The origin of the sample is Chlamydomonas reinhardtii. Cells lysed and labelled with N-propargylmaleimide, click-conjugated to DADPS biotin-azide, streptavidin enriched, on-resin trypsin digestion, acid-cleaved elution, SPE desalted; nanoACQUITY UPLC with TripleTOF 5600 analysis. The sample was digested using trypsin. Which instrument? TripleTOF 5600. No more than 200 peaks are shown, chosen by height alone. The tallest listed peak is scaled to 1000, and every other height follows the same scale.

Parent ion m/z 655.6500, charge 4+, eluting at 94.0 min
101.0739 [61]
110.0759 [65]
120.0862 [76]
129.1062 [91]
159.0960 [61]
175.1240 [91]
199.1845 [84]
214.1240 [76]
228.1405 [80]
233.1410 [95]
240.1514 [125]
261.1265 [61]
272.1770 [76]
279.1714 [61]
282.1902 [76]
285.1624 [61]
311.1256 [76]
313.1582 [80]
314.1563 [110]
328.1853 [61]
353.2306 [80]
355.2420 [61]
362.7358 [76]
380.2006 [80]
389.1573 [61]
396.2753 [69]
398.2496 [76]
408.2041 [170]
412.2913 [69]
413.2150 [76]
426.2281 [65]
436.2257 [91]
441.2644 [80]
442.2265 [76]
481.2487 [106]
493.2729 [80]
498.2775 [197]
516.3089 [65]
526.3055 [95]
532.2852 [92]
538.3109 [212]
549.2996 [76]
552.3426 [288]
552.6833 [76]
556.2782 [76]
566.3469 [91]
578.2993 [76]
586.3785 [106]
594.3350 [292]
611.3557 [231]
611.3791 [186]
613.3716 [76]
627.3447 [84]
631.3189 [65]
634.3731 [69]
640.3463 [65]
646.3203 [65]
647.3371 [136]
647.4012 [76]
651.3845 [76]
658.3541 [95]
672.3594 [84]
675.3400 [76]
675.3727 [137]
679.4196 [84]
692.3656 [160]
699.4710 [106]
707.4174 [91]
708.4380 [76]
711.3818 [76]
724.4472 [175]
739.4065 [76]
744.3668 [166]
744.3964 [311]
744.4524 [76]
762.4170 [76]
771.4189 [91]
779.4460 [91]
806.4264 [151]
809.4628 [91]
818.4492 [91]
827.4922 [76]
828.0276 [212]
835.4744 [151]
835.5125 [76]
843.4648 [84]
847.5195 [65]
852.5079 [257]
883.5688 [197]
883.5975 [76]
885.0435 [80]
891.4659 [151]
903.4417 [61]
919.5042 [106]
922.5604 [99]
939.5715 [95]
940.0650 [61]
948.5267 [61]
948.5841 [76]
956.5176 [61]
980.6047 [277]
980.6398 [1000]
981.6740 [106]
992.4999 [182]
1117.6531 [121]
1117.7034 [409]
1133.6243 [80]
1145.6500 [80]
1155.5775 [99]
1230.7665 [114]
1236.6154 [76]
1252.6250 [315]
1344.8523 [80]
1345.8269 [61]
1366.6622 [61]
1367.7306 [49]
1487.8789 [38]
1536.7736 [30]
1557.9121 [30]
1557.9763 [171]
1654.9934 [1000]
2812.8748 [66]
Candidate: INVGNLLQLPAAANIHPAILQLGLR (confidence 90%)
Modified residues: none
Formula: C119H203N35O31
Calculated mass: 2618.5384 Da
Explained intensity: 38%
Bonds covered: 15 of 24
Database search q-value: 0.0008
Protein match: Translation initiation factor eIF2B subunit delta (CHLRE_12g558650v5, A0A2K3D5N4)
Position in protein: 347-371
Measured neutral mass: 2618.571 Da
Stretches of unproven order: I1-N2, V3-N5, P10-A12, A18-I19, Q21-L24
Fragment ions:
- 1654.9934: y16
- 980.6398: y9
- 1117.7034: y10
- 594.3350: b6-NH3
- 552.3426: y16+++
- 852.5079: b8
- 611.3557: b6
- 498.2775: b5
- 883.5688: y8
- 724.4472: b7
- 835.4744: b8-NH3
- 1230.7665: y11
- 586.3785: y5
- 481.2487: b5-NH3
- 699.4710: y6
- 707.4174: b7-NH3
- 175.1240: y1
- 1344.8523: y12
- 228.1405: b2
- 214.1240: AAA internal
- 651.3845: parent-NH3++++
- 708.4380: y13++
- 948.5841: y18++
- 110.0759: immonium H
- 285.1624: GNL internal
- 355.2420: LLQ internal
- 101.0739: immonium Q